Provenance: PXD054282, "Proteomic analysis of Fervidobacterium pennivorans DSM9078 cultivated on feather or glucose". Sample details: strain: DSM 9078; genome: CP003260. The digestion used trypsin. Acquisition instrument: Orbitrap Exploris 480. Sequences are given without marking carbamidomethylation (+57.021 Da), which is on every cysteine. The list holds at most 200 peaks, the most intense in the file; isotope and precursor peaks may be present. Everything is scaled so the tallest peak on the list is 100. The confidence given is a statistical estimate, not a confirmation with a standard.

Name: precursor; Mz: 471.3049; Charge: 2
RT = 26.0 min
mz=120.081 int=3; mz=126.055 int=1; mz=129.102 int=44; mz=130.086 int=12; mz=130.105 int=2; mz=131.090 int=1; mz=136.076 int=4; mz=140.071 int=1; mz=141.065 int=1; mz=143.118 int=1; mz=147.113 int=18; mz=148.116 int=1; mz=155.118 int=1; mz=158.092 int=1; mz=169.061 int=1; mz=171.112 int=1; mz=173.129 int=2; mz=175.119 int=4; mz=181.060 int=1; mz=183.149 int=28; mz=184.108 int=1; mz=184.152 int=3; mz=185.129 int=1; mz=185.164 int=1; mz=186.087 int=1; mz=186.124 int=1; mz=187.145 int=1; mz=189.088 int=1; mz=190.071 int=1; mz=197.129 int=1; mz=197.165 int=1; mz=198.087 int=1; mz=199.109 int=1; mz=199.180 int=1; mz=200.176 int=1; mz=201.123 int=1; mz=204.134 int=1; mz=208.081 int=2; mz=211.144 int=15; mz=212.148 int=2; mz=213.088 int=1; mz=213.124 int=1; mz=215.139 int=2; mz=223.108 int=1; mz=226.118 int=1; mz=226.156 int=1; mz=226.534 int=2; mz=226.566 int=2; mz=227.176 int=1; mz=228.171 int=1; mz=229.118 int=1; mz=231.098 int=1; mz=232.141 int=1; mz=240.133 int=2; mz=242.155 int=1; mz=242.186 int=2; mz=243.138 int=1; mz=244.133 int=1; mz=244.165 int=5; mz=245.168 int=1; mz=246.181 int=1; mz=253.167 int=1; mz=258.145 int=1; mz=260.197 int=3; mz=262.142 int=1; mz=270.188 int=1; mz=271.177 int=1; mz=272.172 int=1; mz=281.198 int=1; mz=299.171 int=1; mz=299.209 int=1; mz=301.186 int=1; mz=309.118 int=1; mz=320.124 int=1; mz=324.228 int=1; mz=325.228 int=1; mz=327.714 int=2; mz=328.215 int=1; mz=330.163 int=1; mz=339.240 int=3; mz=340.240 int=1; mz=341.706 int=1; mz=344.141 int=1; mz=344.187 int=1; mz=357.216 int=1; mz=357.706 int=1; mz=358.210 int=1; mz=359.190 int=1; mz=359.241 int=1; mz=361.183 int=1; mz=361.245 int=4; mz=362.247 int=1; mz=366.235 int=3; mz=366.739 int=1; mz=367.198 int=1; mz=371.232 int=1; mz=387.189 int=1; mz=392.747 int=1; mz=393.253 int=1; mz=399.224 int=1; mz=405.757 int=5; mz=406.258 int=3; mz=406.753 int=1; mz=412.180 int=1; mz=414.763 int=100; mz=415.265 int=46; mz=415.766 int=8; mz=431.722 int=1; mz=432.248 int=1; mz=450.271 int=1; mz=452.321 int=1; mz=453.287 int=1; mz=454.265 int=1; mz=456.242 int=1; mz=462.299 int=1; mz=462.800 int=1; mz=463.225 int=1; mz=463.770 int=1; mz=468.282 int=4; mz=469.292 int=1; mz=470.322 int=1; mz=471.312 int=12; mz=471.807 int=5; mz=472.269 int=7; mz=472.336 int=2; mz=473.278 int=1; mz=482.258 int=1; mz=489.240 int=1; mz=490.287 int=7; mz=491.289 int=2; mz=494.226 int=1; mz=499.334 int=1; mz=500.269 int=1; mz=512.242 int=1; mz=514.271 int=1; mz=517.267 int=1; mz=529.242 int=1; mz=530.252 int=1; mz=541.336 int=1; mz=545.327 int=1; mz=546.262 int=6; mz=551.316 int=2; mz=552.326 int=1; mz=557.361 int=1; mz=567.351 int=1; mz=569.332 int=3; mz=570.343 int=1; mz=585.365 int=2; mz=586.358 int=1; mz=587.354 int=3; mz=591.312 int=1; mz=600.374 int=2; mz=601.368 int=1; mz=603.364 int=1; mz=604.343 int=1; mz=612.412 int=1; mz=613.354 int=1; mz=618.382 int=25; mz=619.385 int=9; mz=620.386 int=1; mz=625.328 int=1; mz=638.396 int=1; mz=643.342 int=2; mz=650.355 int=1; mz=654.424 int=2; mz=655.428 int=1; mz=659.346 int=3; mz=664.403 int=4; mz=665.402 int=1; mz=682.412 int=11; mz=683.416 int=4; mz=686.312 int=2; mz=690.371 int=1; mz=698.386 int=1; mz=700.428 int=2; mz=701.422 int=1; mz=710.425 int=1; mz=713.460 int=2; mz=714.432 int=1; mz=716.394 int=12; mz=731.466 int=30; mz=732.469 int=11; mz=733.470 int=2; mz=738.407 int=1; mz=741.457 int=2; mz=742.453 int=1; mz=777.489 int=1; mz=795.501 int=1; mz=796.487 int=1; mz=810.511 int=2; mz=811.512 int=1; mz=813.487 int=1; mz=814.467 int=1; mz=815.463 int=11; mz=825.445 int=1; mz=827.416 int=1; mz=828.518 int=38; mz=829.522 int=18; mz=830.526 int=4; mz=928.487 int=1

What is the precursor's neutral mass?
That works out to 940.595 Da: (m/z − 1.00728) × 2.

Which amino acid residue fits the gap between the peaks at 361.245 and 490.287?
Here the gap is 129.042, a match for glutamate (E) with its residue mass of 129.043.

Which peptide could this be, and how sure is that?
IPLKETLK
Reliability: confident

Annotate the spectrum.
414.763: y(7)++, 415.265: y(7)++ isotope, 129.102: y(1)-H2O, 828.518: y(7), 731.466: y(6), 183.149: a(2), 618.382: y(5), 147.113: y(1), 829.522: y(7) isotope, 211.144: b(2), 130.086: y(1)-NH3, 732.469: y(6) isotope, 682.412: b(6), 619.385: y(5) isotope, 415.766: y(7)++ 2nd isotope, 490.287: y(4), 405.757: y(7)-H2O++, 664.403: b(6)-H2O, 361.245: y(3), 683.416: b(6) isotope, 830.526: y(7) 2nd isotope, 468.282: int PLKE, 339.240: int PLK, 406.258: y(7)-H2O++ isotope, 569.332: int PLKET, 260.197: y(2), 366.235: y(6)++, 184.152: a(2) isotope, 242.186: y(2)-H2O, 810.511: y(7)-H2O, 240.133: int KE-H2O, 600.374: y(5)-H2O, 713.460: y(6)-H2O, 212.148: b(2) isotope, 130.105: y(1)-H2O isotope, 491.289: y(4) isotope, 733.470: y(6) 2nd isotope, 215.139: int TL, 795.501: b(7), 665.402: b(6)-H2O isotope, 258.145: int KE, 197.129: int TL-H2O, 811.512: y(7)-H2O isotope, 462.299: prec-H2O++, 620.386: y(5) 2nd isotope, 148.116: y(1) isotope, 366.739: y(6)++ isotope, 324.228: b(3), 462.800: prec-H2O++ isotope, 362.247: y(3) isotope, 777.489: b(7)-H2O, 187.145: int TL-CO, 131.090: y(1)-NH3 isotope, 452.321: b(4), 231.098: int ET, 359.190: int KET, 213.088: int ET-H2O
Probably co-isolated: ESQKGIIIGQEGR, 3+, precursor 472.26. Ions: 175.119: y(1), 232.141: y(2), 361.183: y(3), 489.240: y(4), 546.262: y(5), 643.342: b(6), 659.346: y(6)